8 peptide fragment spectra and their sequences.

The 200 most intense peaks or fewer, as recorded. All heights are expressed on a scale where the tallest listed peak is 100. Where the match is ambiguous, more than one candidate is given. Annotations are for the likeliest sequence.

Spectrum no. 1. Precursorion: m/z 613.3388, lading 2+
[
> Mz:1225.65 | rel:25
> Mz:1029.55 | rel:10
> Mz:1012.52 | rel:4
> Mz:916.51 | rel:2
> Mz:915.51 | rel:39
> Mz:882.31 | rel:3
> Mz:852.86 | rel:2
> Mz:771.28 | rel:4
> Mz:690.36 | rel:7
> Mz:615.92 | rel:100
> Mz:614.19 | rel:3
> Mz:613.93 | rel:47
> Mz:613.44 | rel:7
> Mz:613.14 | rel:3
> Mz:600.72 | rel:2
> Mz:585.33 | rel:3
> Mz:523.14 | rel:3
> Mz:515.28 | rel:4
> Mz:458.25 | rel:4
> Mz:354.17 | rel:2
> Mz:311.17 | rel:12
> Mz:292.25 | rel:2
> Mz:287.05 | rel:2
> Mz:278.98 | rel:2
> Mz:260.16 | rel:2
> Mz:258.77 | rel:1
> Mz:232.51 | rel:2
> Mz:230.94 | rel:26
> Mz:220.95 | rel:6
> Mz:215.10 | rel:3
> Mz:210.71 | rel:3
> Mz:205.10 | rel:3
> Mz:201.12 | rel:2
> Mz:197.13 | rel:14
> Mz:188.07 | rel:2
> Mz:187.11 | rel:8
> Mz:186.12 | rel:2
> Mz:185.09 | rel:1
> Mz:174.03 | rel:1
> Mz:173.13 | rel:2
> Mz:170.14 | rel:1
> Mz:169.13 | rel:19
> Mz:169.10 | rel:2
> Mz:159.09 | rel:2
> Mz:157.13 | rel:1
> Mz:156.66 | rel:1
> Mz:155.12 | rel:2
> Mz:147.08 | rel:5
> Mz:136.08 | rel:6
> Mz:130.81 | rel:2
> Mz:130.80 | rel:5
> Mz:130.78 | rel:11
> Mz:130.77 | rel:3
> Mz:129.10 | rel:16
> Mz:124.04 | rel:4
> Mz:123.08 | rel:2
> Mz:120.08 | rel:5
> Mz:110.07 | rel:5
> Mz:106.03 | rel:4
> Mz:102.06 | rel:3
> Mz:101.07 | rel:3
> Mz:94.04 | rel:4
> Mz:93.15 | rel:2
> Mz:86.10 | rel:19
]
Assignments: 205.10 y1 +W | 690.36 y5 | 915.51 y7 +PK | 458.25 y7^2+ | 1029.55 y8 +N | 515.28 y8^2+ | 197.13 b2 +PV | 311.17 b3 +N | 1012.52 y8-NH3 | 169.13 a2 | 86.10 L/I immonium | 159.09 W immonium | 170.14 a2 isotope | 916.51 y7 isotope
Ranked matches: {"PVNPKTDRLW": "high"}
Monoisotopic mass: 1224.6615 Da
Error: +1.3 ppm
Species: Homo sapiens
Observed mass: 1224.663 Da
Order not fixed by the main ion series: P1-V2, P4-K5, T6-L9

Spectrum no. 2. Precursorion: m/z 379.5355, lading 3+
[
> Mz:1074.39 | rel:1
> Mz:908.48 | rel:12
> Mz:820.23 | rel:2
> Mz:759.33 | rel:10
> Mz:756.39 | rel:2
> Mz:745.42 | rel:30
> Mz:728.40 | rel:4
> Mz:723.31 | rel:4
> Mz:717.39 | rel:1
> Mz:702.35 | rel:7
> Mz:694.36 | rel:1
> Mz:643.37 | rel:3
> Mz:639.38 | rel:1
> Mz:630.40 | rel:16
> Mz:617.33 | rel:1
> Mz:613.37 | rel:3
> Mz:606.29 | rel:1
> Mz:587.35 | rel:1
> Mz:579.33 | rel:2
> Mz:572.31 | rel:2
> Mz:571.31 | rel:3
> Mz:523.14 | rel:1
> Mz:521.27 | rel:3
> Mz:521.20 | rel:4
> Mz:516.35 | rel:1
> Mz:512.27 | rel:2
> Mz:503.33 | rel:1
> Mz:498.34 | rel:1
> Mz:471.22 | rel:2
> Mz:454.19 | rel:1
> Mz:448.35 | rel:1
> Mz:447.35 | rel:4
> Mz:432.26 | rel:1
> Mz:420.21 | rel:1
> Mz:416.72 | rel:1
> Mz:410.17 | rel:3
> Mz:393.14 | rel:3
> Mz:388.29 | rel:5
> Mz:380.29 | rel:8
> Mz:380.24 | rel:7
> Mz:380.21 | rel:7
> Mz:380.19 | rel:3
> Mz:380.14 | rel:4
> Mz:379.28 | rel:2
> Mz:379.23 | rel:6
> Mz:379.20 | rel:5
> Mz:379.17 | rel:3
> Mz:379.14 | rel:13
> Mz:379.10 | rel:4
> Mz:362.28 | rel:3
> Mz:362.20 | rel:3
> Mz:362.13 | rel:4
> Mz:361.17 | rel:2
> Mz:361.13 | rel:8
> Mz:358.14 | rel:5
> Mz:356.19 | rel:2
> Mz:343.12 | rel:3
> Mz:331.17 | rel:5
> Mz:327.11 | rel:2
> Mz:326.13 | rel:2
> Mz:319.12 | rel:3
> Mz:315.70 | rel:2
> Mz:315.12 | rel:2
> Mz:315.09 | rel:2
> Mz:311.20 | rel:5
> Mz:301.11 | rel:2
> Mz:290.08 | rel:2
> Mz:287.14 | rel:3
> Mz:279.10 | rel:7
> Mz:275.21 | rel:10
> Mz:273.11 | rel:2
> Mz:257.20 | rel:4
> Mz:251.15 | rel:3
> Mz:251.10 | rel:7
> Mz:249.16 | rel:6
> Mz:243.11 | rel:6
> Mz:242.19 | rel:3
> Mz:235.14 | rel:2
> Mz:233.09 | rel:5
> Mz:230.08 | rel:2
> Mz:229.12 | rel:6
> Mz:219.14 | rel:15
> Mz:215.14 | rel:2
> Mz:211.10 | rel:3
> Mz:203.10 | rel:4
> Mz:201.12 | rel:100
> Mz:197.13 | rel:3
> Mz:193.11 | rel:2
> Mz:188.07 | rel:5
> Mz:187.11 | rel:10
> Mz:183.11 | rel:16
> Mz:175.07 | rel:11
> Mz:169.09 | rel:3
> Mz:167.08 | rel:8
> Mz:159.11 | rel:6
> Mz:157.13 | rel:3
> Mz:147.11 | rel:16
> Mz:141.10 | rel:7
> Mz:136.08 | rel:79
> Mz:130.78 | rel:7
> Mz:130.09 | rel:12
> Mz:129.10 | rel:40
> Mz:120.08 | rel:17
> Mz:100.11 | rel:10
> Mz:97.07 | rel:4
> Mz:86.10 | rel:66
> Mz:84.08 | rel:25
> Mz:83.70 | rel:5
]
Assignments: 147.11 y1 +K | 275.21 y2 +K | 388.29 y3 +I | 516.35 y4 +Q | 630.40 y5 +N | 315.70 y5^2+ | 745.42 y6 +D | 908.48 y7 +Y | 229.12 b2 +DL | 129.10 y1-H2O | 130.09 y1-NH3 | 257.20 y2-H2O | 498.34 y4-H2O | 613.37 y5-NH3 | 728.40 y6-NH3 | 201.12 a2 | 230.08 internal DN | 242.19 internal IK | 243.11 internal NQ | 251.10 internal YD-CO | 279.10 internal YD | 356.19 internal NQI | 358.14 internal DNQ | 393.14 internal YDN | 471.22 internal DNQI | 521.20 internal YDNQ | 84.08 K-NH3 immonium | 86.10 L/I immonium | 136.08 Y immonium
Ranked matches: {"DLYDNQIKK": "very high"}
Monoisotopic mass: 1135.5873 Da
Error: -2.3 ppm
Species: Homo sapiens
Observed mass: 1135.585 Da
Order not fixed by the main ion series: D1-L2

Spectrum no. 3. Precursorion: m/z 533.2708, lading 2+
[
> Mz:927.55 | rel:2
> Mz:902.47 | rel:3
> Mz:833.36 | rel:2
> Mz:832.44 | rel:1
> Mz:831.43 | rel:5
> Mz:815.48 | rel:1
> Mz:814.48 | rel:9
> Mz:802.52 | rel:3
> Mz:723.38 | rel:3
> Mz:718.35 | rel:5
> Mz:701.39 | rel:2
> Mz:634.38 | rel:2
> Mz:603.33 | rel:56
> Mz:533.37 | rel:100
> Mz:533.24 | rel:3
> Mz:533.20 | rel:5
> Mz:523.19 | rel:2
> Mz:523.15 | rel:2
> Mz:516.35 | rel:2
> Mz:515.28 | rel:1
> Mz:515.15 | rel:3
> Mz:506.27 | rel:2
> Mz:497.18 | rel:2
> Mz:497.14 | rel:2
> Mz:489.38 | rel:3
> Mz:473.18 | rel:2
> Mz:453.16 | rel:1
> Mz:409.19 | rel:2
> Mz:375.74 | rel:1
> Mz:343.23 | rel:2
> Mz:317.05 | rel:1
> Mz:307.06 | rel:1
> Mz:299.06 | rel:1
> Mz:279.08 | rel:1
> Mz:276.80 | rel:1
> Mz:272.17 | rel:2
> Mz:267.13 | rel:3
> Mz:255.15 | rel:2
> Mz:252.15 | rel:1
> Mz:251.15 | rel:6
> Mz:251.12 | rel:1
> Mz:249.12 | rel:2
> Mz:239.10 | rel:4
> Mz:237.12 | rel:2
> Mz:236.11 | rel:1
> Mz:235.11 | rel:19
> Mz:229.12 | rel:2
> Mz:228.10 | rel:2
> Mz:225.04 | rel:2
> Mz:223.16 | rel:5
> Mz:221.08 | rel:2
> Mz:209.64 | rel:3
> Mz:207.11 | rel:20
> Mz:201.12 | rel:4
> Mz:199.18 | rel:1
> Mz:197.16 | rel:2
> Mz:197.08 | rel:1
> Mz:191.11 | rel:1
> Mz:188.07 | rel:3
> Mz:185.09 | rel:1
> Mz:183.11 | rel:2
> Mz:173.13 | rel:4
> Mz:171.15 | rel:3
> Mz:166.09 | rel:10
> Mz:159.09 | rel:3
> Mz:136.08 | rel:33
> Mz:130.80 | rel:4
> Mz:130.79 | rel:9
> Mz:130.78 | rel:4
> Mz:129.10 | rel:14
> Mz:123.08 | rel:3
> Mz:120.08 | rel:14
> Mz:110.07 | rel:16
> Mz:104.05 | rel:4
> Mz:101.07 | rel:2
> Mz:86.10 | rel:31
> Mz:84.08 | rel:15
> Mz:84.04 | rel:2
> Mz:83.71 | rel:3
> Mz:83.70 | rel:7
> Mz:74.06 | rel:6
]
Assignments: 272.17 y2 +PR | 506.27 y4 +SF | 603.33 y5 +P | 718.35 y6 +D | 831.43 y7 +L | 902.47 y8 +A | 235.11 b2 +YA | 255.15 y2-NH3 | 207.11 a2 | 185.09 internal PS | 201.12 internal LD-CO | 229.12 internal LD | 86.10 L/I immonium | 120.08 F immonium | 136.08 Y immonium | 236.11 b2 isotope | 832.44 y7 isotope
Ranked matches: {"YALDPSFPR": "very high"}
Monoisotopic mass: 1064.5291 Da
Error: -1.9 ppm
Species: Homo sapiens
Observed mass: 1064.527 Da
Order not fixed by the main ion series: S6-F7, P8-R9

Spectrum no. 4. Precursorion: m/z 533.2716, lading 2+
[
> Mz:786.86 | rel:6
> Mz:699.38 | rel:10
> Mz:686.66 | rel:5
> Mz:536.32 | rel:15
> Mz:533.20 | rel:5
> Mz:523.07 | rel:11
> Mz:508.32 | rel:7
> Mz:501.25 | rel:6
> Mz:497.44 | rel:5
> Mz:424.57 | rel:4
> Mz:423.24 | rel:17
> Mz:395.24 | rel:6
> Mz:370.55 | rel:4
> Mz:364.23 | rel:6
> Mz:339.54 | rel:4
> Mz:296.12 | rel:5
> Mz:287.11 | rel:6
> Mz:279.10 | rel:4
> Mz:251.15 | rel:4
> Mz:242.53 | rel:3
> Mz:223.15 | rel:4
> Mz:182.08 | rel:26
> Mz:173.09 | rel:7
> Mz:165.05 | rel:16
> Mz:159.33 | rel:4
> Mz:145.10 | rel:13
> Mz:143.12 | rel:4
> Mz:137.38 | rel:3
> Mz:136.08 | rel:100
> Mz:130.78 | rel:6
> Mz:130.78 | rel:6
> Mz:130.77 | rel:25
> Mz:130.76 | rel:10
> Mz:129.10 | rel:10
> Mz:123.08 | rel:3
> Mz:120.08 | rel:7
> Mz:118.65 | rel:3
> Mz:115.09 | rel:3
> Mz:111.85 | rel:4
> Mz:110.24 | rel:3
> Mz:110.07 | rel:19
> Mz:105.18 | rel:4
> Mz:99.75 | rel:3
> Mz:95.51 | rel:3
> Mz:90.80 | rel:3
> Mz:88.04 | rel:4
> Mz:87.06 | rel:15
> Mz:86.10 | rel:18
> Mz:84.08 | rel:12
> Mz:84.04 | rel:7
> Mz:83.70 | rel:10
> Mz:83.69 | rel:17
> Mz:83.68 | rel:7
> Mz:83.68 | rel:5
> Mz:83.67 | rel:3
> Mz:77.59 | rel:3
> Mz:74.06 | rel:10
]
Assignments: 182.08 y1 +Y | 296.12 y2 +N | 173.09 b2 +TA | 423.24 b4 +LH | 536.32 b5 +I | 699.38 b6 +Y | 279.10 y2-NH3 | 74.06 a1 | 145.10 a2 | 395.24 a4 | 508.32 a5 | 223.15 internal LH-CO | 251.15 internal LH | 364.23 internal LHI | 86.10 L/I immonium | 87.06 N immonium | 110.07 H immonium | 136.08 Y immonium
Ranked matches: {"TALHIYANY": "very high"}
Monoisotopic mass: 1064.5291 Da
Error: -0.4 ppm
Species: Homo sapiens
Observed mass: 1064.529 Da
Order not fixed by the main ion series: T1-A2, L3-H4

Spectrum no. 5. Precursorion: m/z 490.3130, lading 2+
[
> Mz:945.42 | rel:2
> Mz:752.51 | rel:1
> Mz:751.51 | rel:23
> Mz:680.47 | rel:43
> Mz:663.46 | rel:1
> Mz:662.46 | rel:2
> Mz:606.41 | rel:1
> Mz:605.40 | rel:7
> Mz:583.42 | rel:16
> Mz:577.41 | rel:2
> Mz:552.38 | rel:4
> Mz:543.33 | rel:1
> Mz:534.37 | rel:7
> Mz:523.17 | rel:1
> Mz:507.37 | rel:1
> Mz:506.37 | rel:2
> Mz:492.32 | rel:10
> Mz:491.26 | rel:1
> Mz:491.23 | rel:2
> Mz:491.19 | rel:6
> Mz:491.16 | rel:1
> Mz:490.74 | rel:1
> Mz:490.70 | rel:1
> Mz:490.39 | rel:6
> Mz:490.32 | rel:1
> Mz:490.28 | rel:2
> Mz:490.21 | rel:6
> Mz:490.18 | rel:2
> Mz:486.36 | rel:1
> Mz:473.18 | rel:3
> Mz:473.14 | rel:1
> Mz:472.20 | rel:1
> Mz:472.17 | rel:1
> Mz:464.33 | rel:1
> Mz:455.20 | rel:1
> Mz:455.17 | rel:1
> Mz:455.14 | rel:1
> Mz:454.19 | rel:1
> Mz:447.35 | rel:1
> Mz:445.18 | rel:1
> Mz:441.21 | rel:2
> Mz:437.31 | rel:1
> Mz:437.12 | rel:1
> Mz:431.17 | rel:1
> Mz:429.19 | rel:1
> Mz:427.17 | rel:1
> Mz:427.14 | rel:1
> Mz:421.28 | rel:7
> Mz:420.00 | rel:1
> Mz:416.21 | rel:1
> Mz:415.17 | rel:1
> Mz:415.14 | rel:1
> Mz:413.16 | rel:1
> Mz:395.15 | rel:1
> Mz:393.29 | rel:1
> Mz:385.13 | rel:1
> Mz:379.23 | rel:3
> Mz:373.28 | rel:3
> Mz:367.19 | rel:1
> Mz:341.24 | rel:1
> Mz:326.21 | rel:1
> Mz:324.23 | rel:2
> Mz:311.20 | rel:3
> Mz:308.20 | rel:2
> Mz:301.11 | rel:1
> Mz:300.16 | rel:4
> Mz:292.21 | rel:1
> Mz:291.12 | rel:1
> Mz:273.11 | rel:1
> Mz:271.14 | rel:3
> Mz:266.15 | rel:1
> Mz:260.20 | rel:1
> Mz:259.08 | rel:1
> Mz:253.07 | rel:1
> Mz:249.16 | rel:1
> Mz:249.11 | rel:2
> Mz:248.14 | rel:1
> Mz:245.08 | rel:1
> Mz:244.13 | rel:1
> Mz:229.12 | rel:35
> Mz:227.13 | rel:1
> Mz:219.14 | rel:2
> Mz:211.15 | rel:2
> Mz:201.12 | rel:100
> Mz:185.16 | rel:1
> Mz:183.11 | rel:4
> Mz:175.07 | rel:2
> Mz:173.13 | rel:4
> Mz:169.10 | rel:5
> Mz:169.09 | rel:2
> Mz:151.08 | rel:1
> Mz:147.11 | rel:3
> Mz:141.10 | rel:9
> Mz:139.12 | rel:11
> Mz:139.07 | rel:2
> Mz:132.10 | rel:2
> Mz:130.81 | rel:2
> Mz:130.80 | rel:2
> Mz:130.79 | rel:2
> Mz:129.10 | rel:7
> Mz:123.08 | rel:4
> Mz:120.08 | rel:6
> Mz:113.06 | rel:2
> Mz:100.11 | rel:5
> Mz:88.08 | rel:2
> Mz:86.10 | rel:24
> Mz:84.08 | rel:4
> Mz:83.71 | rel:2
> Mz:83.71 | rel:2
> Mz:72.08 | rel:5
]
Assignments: 147.11 y1 +K | 260.20 y2 +I | 373.28 y3 +L | 486.36 y4 +L | 583.42 y5 +P | 292.21 y5^2+ | 680.47 y6 +P | 751.51 y7 +A | 229.12 b2 +DI | 300.16 b3 +A | 129.10 y1-H2O | 201.12 a2 | 141.10 internal AP-CO | 169.10 internal AP | 211.15 internal PL | 266.15 internal APP | 308.20 internal PPL | 324.23 internal PLL | 379.23 internal IAPP | 421.28 internal PPLL | 437.31 internal PLLI | 534.37 internal PPLLI | 84.08 K-NH3 immonium | 86.10 L/I immonium | 752.51 y7 isotope
Ranked matches: {"DIAPPLLIK": "very high"}
Monoisotopic mass: 978.6114 Da
Error: +0.1 ppm
Species: Homo sapiens
Observed mass: 978.611 Da
Order not fixed by the main ion series: D1-I2

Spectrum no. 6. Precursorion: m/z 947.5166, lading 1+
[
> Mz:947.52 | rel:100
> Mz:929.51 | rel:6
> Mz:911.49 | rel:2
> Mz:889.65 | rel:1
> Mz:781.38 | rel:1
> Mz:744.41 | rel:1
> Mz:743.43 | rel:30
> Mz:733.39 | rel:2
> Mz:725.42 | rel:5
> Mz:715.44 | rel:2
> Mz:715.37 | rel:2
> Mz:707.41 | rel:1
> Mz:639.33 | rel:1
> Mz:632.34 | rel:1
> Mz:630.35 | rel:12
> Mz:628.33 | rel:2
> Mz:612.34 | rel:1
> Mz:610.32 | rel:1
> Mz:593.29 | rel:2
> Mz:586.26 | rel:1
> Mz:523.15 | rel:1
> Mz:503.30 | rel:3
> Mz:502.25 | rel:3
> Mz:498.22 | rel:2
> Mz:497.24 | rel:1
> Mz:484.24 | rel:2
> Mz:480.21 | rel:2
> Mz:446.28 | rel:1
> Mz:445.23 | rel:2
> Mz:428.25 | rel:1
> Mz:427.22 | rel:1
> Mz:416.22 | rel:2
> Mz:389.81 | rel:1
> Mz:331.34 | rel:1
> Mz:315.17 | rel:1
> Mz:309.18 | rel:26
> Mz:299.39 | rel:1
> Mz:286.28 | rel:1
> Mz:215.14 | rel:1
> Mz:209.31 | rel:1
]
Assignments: 446.28 y3 +KLW | 503.30 y4 +G | 632.34 y5 +E | 733.39 y6 +T | 215.14 b2 +IT | 445.23 b4 +TE | 502.25 b5 +G | 630.35 b6 +K | 743.43 b7 +L | 427.22 b4-H2O | 484.24 b5-H2O | 612.34 b6-H2O | 725.42 b7-H2O | 715.44 a7 | 929.51 p-H2O | 947.52 p | 315.17 internal EGK | 416.22 internal TEGK | 428.25 internal EGKL
Ranked matches: {"ITTEGKLW": "very high"}
Monoisotopic mass: 946.5124 Da
Error: -3.2 ppm
Species: Homo sapiens
Observed mass: 946.509 Da
Order not fixed by the main ion series: I1-T2

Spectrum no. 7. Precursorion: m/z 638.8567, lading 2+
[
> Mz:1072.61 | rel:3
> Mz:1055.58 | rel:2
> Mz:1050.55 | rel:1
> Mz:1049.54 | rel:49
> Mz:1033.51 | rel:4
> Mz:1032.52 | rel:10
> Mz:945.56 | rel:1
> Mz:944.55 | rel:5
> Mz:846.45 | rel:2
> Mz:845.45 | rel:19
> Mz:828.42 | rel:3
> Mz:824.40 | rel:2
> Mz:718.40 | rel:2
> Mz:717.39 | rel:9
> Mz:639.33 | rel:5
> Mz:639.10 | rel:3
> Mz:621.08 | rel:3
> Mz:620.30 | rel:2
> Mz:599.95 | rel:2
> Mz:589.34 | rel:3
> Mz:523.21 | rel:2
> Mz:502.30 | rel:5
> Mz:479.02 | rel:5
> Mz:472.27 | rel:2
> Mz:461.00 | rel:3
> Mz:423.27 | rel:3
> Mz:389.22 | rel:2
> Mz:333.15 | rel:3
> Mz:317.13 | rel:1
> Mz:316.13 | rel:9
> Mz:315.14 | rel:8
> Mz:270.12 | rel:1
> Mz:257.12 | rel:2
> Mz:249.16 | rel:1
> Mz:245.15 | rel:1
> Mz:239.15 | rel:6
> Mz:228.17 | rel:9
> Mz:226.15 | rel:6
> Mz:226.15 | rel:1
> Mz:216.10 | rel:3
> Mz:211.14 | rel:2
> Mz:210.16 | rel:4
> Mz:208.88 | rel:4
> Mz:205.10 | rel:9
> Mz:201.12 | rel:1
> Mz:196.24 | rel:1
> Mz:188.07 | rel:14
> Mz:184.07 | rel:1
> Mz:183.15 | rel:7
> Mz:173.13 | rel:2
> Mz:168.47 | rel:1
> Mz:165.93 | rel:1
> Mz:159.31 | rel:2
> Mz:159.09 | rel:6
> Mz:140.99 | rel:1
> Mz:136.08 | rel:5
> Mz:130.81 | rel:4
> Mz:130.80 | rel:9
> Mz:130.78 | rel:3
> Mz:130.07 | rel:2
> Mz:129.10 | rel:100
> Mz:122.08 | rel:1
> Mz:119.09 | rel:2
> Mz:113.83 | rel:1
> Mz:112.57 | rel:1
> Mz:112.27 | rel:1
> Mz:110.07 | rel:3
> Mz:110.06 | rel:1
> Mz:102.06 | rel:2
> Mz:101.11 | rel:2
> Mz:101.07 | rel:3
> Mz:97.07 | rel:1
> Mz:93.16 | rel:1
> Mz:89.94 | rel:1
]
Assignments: 205.10 y1 +W | 333.15 y2 +Q | 824.40 y6 | 1049.54 y8 +PK | 228.17 b2 +KV | 944.55 b8 | 1072.61 b9 +Q | 315.14 y2-H2O | 316.13 y2-NH3 | 1032.52 y8-NH3 | 210.16 b2-H2O | 211.14 b2-NH3 | 1055.58 b9-NH3 | 101.11 a1 | 389.22 internal PKY | 502.30 internal PKYL | 589.34 internal PKYLS | 717.39 internal PKYLSQ | 101.07 Q immonium | 136.08 Y immonium | 159.09 W immonium | 317.13 y2-NH3 isotope | 718.40 internal PKYLSQ isotope | 945.56 b8 isotope | 1050.55 y8 isotope
Ranked matches: {"KVPKYLSQQW": "high"}
Monoisotopic mass: 1275.6976 Da
Error: +1.0 ppm
Species: Homo sapiens
Observed mass: 1275.699 Da
Order not fixed by the main ion series: K1-V2, P3-K4, Y5-Q8

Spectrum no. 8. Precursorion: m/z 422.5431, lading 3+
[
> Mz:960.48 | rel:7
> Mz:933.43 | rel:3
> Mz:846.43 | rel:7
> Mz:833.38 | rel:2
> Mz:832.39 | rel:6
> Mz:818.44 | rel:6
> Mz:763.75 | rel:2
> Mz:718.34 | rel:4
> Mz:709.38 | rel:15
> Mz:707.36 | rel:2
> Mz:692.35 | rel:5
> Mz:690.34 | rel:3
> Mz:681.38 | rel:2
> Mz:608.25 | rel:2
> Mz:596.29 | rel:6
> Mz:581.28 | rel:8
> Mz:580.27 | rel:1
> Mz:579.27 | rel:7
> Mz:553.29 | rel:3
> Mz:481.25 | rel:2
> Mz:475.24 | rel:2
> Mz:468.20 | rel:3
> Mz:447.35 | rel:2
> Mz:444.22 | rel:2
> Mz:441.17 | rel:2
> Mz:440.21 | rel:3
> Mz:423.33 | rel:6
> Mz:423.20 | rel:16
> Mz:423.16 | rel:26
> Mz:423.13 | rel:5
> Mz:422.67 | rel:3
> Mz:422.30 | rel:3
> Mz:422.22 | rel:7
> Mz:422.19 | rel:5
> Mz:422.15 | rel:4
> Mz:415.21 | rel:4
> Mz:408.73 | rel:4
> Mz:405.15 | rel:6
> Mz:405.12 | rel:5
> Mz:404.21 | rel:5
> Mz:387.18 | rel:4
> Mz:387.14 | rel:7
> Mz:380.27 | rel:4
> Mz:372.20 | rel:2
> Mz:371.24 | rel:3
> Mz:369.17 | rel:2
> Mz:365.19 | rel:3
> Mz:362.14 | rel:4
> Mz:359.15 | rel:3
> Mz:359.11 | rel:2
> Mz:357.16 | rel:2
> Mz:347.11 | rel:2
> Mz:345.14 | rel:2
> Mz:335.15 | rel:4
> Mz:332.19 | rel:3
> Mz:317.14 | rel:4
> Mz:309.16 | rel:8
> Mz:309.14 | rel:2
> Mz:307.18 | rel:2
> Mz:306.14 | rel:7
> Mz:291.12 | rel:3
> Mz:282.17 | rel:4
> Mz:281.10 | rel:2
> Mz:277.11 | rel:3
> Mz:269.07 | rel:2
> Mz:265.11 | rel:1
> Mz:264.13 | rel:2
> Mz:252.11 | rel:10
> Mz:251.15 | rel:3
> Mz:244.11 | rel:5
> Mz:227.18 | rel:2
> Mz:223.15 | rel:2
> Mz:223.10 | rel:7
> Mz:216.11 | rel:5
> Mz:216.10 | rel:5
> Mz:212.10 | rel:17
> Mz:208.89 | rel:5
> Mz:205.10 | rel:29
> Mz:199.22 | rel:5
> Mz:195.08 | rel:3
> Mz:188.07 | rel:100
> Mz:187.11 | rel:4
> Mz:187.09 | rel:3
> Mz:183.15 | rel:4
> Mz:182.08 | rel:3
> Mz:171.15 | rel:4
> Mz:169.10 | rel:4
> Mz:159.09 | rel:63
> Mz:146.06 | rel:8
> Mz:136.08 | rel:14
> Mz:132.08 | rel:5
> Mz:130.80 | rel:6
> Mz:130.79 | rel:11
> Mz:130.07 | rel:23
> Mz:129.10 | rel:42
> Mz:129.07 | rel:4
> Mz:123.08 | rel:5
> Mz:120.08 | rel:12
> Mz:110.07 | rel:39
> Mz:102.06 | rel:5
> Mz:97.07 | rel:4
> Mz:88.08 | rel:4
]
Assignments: 205.10 y1 +W | 306.14 y2 +T | 372.20 b3 +KGW | 596.29 b5 +SH | 709.38 b6 +I | 846.43 b7 +H | 960.48 b8 +N | 187.09 y1-H2O | 169.10 b2-NH3 | 579.27 b5-NH3 | 692.35 b6-NH3 | 415.21 b7-NH3^2+ | 681.38 a6 | 818.44 a7 | 365.19 internal IHN | 468.20 internal GWSH | 475.24 internal SHIH | 110.07 H immonium | 159.09 W immonium | 580.27 b5-NH3 isotope
Ranked matches: {"KGWSHIHNTW": "very high"}
Monoisotopic mass: 1264.6101 Da
Error: -2.1 ppm
Species: Homo sapiens
Observed mass: 1264.607 Da
Order not fixed by the main ion series: K1-W3, S4-H5

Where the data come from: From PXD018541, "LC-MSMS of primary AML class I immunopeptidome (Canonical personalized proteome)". Species: Homo sapiens. Protease treatment was omitted before the peptides were measured. These spectra were measured on Q Exactive HF.